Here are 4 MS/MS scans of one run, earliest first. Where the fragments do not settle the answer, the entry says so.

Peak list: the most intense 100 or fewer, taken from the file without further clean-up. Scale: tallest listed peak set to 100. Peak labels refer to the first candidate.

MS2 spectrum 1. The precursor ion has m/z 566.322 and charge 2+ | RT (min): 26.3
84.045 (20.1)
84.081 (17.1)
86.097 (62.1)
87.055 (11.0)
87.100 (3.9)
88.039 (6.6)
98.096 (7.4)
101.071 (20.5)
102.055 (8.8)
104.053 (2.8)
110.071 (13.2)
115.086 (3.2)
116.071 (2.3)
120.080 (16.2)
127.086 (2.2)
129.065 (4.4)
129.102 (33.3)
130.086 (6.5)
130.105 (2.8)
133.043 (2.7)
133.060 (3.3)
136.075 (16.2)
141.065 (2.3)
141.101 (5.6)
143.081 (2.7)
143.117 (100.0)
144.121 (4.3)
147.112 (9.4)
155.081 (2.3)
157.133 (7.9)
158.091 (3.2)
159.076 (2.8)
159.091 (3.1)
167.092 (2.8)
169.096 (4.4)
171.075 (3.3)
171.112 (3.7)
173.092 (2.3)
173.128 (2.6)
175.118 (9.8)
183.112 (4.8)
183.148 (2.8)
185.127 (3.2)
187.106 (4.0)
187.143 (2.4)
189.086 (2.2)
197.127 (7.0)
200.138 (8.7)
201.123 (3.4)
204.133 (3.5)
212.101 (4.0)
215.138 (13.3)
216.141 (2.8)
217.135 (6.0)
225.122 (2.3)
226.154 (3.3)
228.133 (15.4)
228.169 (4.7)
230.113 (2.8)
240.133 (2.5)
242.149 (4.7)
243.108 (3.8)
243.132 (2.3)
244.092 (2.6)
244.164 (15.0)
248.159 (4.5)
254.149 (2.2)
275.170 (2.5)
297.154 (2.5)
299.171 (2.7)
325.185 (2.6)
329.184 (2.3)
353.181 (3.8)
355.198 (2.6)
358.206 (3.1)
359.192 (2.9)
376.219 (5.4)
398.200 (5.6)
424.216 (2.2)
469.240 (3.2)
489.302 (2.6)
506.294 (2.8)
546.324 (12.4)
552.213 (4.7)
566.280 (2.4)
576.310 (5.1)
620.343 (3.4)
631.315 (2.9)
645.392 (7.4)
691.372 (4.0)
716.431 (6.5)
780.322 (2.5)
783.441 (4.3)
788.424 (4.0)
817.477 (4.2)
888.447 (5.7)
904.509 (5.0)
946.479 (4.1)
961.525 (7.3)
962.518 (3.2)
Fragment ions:
  84.045 Q-NH3 immonium
  84.081 K-NH3 immonium
  86.097 L/I immonium
  87.100 L/I immonium M+1
  101.071 Q immonium
  129.102 y1-H2O
  130.086 y1-NH3
  130.105 y1-H2O M+1
  143.117 a1
  144.121 a1 M+1
  147.112 y1
  171.112 b1
  200.138 a2
  228.133 b2
  248.159 y2
  297.154 b3-H2O
  299.171 internal GLQ
  329.184 internal TAVG
  358.206 y3-H2O
  359.192 y3-NH3
  376.219 y3
  398.200 b4-H2O
  469.240 b5-H2O
  489.302 y4
  546.324 y5
  645.392 y6
  716.431 y7
  817.477 y8
  904.509 y9
  961.525 y10
Sequence: [+57.0215]-LGSTAVGLQTK
P(correct): 85%
Alternative assignments: something unlisted (15%)
Matched intensity: 54%
Cleavages seen: 10 of 10
Measured neutral mass: 1130.629 Da

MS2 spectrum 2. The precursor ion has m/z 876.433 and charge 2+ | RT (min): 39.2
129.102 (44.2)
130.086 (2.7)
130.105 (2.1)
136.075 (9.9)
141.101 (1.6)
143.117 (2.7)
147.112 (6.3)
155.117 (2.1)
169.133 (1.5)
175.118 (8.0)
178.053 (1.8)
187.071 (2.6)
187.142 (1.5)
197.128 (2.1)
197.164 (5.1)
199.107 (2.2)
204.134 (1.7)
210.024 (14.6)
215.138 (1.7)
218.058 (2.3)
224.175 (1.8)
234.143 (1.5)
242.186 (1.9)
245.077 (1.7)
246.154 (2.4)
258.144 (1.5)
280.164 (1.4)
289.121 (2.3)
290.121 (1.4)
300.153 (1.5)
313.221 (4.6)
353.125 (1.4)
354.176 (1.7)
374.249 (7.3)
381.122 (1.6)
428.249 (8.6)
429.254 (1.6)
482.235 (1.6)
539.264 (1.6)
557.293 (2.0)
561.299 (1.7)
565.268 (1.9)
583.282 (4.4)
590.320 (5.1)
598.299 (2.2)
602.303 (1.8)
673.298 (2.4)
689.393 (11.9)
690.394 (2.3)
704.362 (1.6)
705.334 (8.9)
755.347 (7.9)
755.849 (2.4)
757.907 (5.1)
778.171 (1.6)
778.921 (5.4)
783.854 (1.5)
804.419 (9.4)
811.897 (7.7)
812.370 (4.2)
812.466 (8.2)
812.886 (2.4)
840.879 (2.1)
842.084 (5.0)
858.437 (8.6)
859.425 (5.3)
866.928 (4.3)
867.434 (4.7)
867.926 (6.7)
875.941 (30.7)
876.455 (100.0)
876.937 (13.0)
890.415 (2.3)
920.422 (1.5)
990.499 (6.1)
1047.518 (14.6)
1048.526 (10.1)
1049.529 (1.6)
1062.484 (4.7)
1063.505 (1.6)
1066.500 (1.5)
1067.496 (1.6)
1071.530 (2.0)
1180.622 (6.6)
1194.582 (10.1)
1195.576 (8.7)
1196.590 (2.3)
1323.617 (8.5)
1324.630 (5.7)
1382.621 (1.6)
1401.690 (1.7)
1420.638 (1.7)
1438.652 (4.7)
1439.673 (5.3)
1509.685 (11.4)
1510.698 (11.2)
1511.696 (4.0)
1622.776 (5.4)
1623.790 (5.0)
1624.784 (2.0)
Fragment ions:
  129.102 y1-H2O
  130.086 y1-NH3
  130.105 y1-H2O M+1
  147.112 y1
  224.175 b2-H2O
  242.186 b2
  300.153 internal LAD
  313.221 b3
  374.249 y3
  428.249 b4
  429.254 b4 M+1
  557.293 b5
  590.320 y5
  689.393 y6
  690.394 y6 M+1
  704.362 b6
  755.347 y13 2+
  755.849 y13 2+ M+1
  804.419 y7
  811.897 y14 2+
  866.928 precursor-H2O 2+
  867.434 precursor-H2O 2+ M+1
  875.941 precursor 2+
  990.499 y8
  1047.518 y9
  1048.526 y9 M+1
  1049.529 y9 M+2
  1062.484 b9
  1194.582 y10
  1195.576 y10 M+1
  1196.590 y10 M+2
  1323.617 y11
  1324.630 y11 M+1
  1420.638 y12-H2O
  1438.652 y12
  1509.685 y13
  1510.698 y13 M+1
  1511.696 y13 M+2
  1622.776 y14
  1623.790 y14 M+1
  1624.784 y14 M+2
Sequence: KLADEFGWDVSEARK via the M+1 peak
P(correct): 90%
Matched intensity: 49%
Cleavages seen: 12 of 14
Measured neutral mass: 1750.851 Da (M+1 peak)

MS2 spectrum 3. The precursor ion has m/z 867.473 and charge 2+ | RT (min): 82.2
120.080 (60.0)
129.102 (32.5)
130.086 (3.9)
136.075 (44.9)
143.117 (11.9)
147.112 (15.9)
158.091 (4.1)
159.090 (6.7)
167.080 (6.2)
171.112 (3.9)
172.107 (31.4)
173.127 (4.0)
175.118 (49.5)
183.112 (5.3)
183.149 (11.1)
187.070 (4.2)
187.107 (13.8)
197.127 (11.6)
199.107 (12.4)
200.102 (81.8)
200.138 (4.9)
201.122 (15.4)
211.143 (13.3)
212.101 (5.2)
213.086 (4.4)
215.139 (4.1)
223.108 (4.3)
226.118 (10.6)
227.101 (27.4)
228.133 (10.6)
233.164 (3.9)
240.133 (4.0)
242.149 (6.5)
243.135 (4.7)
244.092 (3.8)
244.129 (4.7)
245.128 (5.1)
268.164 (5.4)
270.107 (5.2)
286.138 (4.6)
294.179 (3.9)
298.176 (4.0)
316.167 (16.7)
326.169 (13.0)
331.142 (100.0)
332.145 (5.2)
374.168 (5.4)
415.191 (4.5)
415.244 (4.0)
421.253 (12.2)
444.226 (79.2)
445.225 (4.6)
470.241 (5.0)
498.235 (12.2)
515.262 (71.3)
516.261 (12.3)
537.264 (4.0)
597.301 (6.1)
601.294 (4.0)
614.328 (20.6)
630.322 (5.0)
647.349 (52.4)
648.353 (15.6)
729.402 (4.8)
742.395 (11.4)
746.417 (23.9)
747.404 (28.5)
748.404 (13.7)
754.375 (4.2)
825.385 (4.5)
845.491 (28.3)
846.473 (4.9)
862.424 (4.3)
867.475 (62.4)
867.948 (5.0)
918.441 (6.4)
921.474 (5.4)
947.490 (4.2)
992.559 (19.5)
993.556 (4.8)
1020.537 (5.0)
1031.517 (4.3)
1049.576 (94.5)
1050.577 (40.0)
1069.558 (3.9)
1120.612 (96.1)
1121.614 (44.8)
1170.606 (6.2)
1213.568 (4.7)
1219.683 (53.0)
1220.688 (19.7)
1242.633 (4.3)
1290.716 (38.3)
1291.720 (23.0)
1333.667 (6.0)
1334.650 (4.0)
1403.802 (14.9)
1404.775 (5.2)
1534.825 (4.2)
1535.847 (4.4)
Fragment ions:
  120.080 F immonium
  143.117 internal AV-CO
  158.091 y1-NH3
  171.112 internal AV
  172.107 a2
  175.118 y1
  197.127 internal VP
  199.107 internal PE-CO
  200.102 b2
  227.101 internal PE
  228.133 internal VAG
  242.149 internal AVA
  316.167 internal AML
  326.169 internal VPE
  331.142 b3
  332.145 b3 M+1
  374.168 internal PEF
  421.253 y3
  444.226 b4
  515.262 b5
  516.261 b5 M+1
  614.328 b6
  630.322 y5-NH3
  647.349 y5
  648.353 y5 M+1
  742.395 b8
  746.417 y6
  845.491 y7
  867.475 precursor 2+
  992.559 y8
  993.556 y8 M+1
  1049.576 y9
  1050.577 y9 M+1
  1120.612 y10
  1121.614 y10 M+1
  1219.683 y11
  1220.688 y11 M+1
  1290.716 y12
  1291.720 y12 M+1
  1403.802 y13
  1534.825 y14
Sequence: [+57.0215]-AAMLAVAGFVVPEFVR
P(correct): 75%
Alternative assignments: something unlisted (25%)
Measured neutral mass: 1732.931 Da

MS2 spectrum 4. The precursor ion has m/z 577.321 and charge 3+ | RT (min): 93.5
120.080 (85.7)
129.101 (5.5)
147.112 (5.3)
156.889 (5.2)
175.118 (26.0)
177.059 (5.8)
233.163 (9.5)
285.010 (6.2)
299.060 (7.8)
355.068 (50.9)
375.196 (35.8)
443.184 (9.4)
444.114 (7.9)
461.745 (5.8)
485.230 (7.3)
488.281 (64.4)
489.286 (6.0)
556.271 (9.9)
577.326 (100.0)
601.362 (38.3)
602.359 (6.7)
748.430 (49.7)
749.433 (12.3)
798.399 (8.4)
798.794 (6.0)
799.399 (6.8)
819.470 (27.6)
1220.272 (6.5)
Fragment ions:
  120.080 F immonium
  175.118 y1
  375.196 y3
  485.230 b5
  488.281 y4
  489.286 y4 M+1
  556.271 b6
  601.362 y5
  748.430 y6
  749.433 y6 M+1
  798.399 b8
  799.399 b8 M+1
  819.470 y7
Sequence: LN[+0.9840]GAQALELAFLIAER
P(correct): 90%
Matched intensity: 61%
Cleavages seen: 9 of 15
Measured neutral mass: 1728.941 Da

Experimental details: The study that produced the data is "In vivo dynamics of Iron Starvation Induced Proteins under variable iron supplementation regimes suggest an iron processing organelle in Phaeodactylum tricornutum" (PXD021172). Taxon: Phaeodactylum tricornutum. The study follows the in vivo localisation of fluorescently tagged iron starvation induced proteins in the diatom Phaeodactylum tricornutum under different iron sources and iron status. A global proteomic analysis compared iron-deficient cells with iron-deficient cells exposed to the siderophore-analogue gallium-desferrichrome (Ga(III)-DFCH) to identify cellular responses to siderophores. The sample: material: cells. The digest was prepared with trypsin. The measurements were made on Q Exactive Plus.